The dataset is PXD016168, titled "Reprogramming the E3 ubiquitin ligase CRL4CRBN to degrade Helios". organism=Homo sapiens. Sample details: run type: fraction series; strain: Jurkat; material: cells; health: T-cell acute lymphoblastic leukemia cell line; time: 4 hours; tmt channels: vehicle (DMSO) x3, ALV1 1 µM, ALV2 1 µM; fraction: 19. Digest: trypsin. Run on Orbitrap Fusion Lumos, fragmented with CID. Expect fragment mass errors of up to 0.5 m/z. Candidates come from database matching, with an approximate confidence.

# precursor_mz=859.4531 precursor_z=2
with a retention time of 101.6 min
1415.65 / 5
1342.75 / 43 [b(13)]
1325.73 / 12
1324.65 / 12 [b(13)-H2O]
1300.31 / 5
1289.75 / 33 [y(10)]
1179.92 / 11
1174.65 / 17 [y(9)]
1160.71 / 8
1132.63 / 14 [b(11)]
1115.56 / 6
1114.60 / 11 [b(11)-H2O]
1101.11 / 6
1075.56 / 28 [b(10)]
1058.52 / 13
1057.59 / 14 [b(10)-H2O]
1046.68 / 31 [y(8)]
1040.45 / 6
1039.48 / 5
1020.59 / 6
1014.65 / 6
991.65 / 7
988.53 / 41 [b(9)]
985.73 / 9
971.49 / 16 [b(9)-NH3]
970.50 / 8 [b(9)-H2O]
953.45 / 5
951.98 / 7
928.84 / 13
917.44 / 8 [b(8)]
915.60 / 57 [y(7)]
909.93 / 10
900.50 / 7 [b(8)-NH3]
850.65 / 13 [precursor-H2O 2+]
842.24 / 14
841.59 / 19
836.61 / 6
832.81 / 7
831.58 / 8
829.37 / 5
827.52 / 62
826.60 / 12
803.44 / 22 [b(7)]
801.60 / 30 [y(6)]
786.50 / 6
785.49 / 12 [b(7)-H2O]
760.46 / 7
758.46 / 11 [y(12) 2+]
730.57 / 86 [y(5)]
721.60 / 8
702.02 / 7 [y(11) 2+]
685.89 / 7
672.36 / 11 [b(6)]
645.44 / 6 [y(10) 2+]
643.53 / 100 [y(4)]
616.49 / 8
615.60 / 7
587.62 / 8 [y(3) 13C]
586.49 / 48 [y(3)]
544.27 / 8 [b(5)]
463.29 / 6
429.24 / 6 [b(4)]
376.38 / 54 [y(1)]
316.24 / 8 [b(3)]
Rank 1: SDLIDQMNASGPIK[TMT6plex] 0.99
Monoisotopic mass: 1716.8919 Da | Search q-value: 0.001 | Source protein: Lymphoid-specific helicase (HELLS, Q9NRZ9) | Neutral mass: 1716.892 Da